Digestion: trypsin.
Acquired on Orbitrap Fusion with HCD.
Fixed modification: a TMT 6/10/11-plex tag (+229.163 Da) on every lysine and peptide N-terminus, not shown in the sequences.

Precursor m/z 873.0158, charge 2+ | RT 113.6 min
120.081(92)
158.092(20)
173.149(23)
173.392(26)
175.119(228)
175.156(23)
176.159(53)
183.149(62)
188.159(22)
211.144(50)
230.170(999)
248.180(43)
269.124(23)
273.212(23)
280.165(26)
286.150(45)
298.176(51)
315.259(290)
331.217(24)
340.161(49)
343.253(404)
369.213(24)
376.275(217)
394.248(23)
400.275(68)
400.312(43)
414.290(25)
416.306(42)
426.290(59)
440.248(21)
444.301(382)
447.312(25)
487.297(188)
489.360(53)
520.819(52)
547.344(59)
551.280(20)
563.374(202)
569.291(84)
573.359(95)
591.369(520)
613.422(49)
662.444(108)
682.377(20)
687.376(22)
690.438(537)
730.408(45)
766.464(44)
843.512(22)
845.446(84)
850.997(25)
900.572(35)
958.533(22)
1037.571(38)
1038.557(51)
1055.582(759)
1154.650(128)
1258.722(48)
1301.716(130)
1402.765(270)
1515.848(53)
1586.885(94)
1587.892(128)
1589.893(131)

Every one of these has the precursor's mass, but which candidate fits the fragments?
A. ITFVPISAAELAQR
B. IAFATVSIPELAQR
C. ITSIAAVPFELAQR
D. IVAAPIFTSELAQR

Candidate A.

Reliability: 0.99
Annotation: 175.12: y1; 487.30: y4; 687.38: y6; 845.45: y8; 958.53: y9; 1055.58: y10; 1154.65: y11; 1301.72: y12; 1402.77: y13; 343.25: b1; 444.30: b2; 591.37: b3; 690.44: b4; 900.57: b6; 1258.72: b10; 158.09: y1-NH3; 286.15: y2-NH3; 1037.57: y10-H2O; 1038.56: y10-NH3; 426.29: b2-H2O; 573.36: b3-H2O; 315.26: a1; 416.31: a2; 563.37: a3; 662.44: a4; 183.15: int PI-CO; 211.14: int PI; 280.17: int PIS-H2O; 298.18: int PIS; 369.21: int PISA; 440.25: int PISAA; 569.29: int PISAAE; 120.08: F immonium; 230.17: intact tag